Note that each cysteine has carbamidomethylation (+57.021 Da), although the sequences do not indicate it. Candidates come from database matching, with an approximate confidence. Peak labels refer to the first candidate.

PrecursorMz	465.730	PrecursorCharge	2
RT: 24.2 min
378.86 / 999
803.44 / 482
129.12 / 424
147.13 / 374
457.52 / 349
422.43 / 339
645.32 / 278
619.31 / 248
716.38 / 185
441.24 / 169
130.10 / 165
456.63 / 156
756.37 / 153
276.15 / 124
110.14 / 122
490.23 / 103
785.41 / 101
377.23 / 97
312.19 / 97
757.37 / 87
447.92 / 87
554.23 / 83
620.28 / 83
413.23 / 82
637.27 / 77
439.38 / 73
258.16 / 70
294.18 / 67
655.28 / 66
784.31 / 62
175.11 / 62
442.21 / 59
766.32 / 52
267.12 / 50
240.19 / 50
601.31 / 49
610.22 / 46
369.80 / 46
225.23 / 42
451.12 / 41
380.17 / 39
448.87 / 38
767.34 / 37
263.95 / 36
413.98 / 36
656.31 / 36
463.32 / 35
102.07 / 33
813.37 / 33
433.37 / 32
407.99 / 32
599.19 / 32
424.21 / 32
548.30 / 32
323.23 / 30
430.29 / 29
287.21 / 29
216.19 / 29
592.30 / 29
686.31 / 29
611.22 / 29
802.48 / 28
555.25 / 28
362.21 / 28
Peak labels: 147.13 = y1 +K | 276.15 = y2 +E | 377.23 = y3 +T | 490.23 = y4 +I | 619.31 = y5 +E | 756.37 = y6 +H | 378.86 = y6 2+ | 422.43 = y7 2+ +S | 175.11 = b2 +SS | 312.19 = b3 +H | 441.24 = b4 +E | 554.23 = b5 +I | 655.28 = b6 +T | 784.31 = b7 +E | 129.12 = y1-H2O | 258.16 = y2-H2O | 601.31 = y5-H2O | 294.18 = b3-H2O | 637.27 = b6-H2O | 766.32 = b7-H2O | 413.23 = y7-H2O 2+ or a4 | 456.63 = parent-H2O 2+ | 110.14 = H immonium | 442.21 = b4 isotope | 555.25 = b5 isotope | 620.28 = y5 isotope | 656.31 = b6 isotope | 757.37 = y6 isotope
Best hit: SSHEITEK
How sure: firm, 99%
Mods: none
Chemical formula: C38H63N11O16
Calculated mass: 929.4454 Da
Bond coverage: 7 of 7
Stretches of unproven order: none

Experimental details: Protease: trypsin. The experiment used HCD for fragmentation. Low-resolution MS/MS; allow 0.5 m/z on fragment masses.